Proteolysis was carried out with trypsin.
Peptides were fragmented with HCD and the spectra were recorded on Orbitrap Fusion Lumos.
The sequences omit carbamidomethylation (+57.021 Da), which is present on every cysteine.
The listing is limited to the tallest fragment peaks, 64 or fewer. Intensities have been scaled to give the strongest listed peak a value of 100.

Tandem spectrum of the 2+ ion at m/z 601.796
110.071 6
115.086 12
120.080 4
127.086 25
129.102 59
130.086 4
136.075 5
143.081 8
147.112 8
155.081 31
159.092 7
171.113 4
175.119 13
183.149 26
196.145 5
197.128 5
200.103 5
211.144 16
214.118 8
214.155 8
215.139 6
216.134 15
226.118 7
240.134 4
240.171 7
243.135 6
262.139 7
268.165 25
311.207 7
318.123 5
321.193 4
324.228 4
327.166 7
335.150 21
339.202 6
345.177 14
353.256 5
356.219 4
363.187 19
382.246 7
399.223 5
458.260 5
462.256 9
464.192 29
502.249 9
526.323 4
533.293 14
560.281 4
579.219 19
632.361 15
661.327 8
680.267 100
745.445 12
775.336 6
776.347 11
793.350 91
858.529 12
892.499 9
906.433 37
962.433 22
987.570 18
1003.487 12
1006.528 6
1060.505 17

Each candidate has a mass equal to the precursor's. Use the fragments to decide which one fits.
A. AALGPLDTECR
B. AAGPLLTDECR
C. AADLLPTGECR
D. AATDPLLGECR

Answer: B

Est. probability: 0.99
Assignments: 115.086 [a2], 127.086 [GP-CO internal], 143.081 [b2], 155.081 [GP internal], 175.119 [y1], 183.149 [PL-CO internal], 197.128 [LT-H2O internal], 200.103 [b3], 211.144 [PL internal], 215.139 [LT internal], 226.118 [AGP internal], 268.165 [GPL internal], 318.123 [y2-NH3], 324.228 [PLL internal], 335.150 [y2], 339.202 [AGPL internal], 464.192 [y3], 502.249 [y8++], 579.219 [y4], 680.267 [y5], 775.336 [y6-H2O], 793.350 [y6], 906.433 [y7], 1003.487 [y8], 1060.505 [y9]